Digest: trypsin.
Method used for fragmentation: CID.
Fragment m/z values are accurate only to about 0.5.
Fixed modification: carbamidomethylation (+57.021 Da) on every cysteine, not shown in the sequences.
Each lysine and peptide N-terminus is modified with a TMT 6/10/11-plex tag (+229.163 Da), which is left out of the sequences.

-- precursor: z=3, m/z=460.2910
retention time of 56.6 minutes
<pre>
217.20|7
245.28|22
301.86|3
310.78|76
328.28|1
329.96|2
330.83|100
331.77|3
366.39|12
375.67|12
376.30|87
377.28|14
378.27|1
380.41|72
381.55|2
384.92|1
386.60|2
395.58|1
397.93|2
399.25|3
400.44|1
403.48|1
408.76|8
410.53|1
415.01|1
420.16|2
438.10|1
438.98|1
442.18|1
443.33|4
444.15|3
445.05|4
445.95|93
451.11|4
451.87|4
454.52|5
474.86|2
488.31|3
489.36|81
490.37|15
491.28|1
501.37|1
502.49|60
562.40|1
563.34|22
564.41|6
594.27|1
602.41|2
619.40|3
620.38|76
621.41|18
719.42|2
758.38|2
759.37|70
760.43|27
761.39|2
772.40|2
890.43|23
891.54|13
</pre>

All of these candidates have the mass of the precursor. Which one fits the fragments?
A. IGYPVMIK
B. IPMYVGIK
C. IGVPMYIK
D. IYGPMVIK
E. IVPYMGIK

A

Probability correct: 0.99
What each peak is: {"y2++": 245.28, "y3++": 310.78, "b4++": 330.83, "y1": 376.30, "y1 M+1": 377.28, "b5++": 380.41, "y5++": 408.76, "b6++": 445.95, "y2": 489.36, "b7++": 502.49, "b3": 563.34, "b3 M+1": 564.41, "y3-H2O": 602.41, "y3": 620.38, "y3 M+1": 621.41, "y4": 719.42, "b5": 759.37, "b5 M+1": 760.43, "b6": 890.43, "b6 M+1": 891.54}